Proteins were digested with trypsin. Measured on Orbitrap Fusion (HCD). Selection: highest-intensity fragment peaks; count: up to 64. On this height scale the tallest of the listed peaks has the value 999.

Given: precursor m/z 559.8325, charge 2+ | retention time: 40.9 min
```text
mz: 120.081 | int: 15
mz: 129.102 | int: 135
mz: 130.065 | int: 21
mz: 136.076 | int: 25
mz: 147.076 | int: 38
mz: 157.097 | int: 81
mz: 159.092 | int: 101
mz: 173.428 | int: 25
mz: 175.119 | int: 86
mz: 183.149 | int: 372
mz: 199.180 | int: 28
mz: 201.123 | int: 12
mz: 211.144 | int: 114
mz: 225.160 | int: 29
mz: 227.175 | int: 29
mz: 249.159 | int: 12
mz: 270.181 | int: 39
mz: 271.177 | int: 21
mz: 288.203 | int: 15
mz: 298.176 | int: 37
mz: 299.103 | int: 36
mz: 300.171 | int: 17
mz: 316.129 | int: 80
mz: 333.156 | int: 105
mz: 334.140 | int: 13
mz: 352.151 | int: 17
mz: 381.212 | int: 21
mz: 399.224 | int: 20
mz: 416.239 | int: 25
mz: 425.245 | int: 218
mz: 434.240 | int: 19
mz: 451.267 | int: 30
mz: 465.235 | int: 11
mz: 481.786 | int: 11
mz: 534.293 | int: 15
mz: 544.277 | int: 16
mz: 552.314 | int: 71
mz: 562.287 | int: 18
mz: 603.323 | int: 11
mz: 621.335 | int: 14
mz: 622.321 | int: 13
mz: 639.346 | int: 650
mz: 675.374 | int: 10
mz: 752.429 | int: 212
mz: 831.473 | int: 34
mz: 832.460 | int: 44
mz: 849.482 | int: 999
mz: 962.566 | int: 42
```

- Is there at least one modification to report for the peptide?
  No, nothing to report.

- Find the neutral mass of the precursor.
  1117.650 Da, where the mass equals 2 times (m/z − 1.00728).

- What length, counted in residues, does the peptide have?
  It has 10 residues.

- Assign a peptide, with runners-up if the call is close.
  GVIPISTYLR 0.99

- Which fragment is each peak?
  129.102 [a2], 136.076 [immonium Y], 157.097 [b2], 175.119 [y1], 183.149 [internal IP-CO], 201.123 [internal IS], 211.144 [internal IP], 270.181 [b3], 271.177 [y2-NH3], 288.203 [y2], 298.176 [internal PIS], 334.140 [internal STY-H2O], 352.151 [internal STY], 399.224 [internal PIST], 416.239 [y7-H2O++], 425.245 [y7++], 434.240 [y3-NH3], 451.267 [y3], 465.235 [internal ISTY], 481.786 [y8++], 552.314 [y4], 562.287 [internal PISTY], 621.335 [y5-H2O], 622.321 [y5-NH3], 639.346 [y5], 675.374 [internal PISTYL], 752.429 [y6], 832.460 [y7-NH3], 849.482 [y7], 962.566 [y8]

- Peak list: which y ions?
  y1, y2, y3, y4, y5, y6, y7 and y8.

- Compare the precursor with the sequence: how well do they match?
  The theoretical m/z is 559.8320, which gives an error of +0.8 ppm.

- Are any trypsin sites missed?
  The peptide contains none.